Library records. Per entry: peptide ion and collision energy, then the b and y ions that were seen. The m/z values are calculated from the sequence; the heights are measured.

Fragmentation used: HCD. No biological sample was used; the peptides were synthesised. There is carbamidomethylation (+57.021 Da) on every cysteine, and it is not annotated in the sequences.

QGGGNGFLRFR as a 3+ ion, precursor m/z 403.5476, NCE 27
512.278=100(y9^2+) 540.789=87(y10^2+)
483.767=67(y8^2+) 455.256=65(y7^2+)
175.119=21(y1) 296.190=12(y4^2+)
369.724=11(y5^2+) 517.762=8(b10^2+)
322.187=5(y2) 239.648=3(y3^2+)
444.228=1(b9^2+) 478.288=1(y3)

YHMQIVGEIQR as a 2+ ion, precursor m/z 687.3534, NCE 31
1073.577=100(y9) 301.130=95(b2)
942.537=46(y8) 605.822=36(y10^2+)
701.394=33(y6) 432.170=29(b3)
814.478=28(y7) 602.326=25(y5)
560.229=12(b4) 175.119=10(y1)
673.313=8(b5) 416.262=7(y3)
772.381=4(b6) 303.178=2(y2)
545.304=2(y4) 958.445=2(b8)

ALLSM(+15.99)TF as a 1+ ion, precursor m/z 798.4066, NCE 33
185.128=100(b2) 298.213=43(b3)
414.169=43(y3) 267.134=37(y2)
501.201=29(y4) 385.245=26(b4)
532.280=22(b5) 614.285=12(y5)
166.086=8(y1) 633.328=8(b6)

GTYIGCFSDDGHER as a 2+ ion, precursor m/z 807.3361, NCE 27
1179.448=100(y10) 322.140=27(b3)
962.396=25(y8) 815.328=24(y7)
646.770=23(y11^2+) 728.296=23(y6)
590.228=18(y10^2+) 1122.427=18(y9)
498.242=17(y4) 1292.532=16(y11)
613.269=11(y5) 435.224=6(b4)
561.717=6(y9^2+) 175.119=4(y1)
1455.596=4(y12) 304.162=3(y2)
159.076=2(b2) 441.220=2(y3)
492.245=2(b5) 481.702=1(y8^2+)

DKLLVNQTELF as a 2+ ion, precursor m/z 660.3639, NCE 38
166.086=100(y1) 470.297=49(b4)
569.366=47(b5) 357.213=42(b3)
279.170=40(y2) 244.129=36(b2)
1041.557=12(b9) 811.467=11(b7)
683.409=10(b6) 912.515=5(b8)

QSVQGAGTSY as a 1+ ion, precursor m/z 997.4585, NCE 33
315.166=100(b3) 216.098=54(b2)
269.113=42(y2) 443.225=40(b4)
683.299=39(y7) 555.241=23(y6)
571.283=16(b6) 370.161=14(y3)
500.246=14(b5) 182.081=9(y1)

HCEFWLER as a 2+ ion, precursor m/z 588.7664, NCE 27
1039.467=100(y7) 879.436=62(y6)
298.097=55(b2) 175.119=25(y1)
750.393=24(y5) 603.325=11(y4)
427.139=10(b3) 574.208=8(b4)
1002.414=8(b7) 417.246=7(y3)
760.287=5(b5) 873.371=5(b6)
304.162=4(y2)